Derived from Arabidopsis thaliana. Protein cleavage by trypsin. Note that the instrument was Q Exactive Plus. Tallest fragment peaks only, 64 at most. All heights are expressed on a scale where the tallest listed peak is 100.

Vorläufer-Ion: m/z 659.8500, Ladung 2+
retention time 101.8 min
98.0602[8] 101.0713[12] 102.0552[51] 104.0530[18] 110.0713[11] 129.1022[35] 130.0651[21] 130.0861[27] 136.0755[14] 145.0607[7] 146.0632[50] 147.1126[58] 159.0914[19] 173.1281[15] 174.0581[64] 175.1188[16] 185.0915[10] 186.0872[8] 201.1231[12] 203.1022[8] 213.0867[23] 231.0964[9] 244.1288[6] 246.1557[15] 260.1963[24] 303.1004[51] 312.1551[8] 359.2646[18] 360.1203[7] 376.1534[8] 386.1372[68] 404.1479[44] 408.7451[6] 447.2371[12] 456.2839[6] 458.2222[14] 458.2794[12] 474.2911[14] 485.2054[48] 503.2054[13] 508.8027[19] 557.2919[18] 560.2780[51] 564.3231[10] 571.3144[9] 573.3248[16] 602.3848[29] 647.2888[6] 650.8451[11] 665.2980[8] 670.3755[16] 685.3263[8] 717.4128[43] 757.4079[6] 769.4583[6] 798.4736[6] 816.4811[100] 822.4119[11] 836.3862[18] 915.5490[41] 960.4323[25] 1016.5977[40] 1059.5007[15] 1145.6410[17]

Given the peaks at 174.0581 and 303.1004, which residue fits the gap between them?
Gap: 129.0423 | Match: glutamate (E) | Residue mass: 129.0426

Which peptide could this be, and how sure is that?
(ac)-METVVDKDVLK
ID confidence: very high, 99%

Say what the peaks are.
y_7 = 816.4811, b_3-H2O = 386.1372, b_1 = 174.0581, y_1 = 147.1126, b_2 = 303.1004, imm(E) = 102.0552, a_1 = 146.0632, b_4-H2O = 485.2054, b_3 = 404.1479, y_6 = 717.4128, y_8 = 915.5490, y_9 = 1016.5977, y_1-H2O = 129.1022, y_5 = 602.3848, y_1-NH3 = 130.0861, b_8 = 960.4323, y_2 = 260.1963, internal-ET-H2O = 213.0867, y_9^2+ = 508.8027, imm(M) = 104.0530, y_3 = 359.2646, y_10 = 1145.6410, y_10^2+ = 573.3248, b_9 = 1059.5007, internal-TV-CO = 173.1281, y_4 = 474.2911, internal-VDKD = 458.2222, y_8^2+ = 458.2794, internal-TV = 201.1231, precursor-H2O^2+ = 650.8451, y_10-H2O^2+ = 564.3231, internal-ET = 231.0964, internal-ET-CO = 203.1022, a_3 = 376.1534, y_7-H2O = 798.4736, y_7^2+ = 408.7451, y_4-H2O = 456.2839, internal-DK = 244.1288

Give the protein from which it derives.
TIP41-like protein (TIP41L, Q8VXY4), residues 1 to 11; the same sequence is also encoded elsewhere (other genes: 2).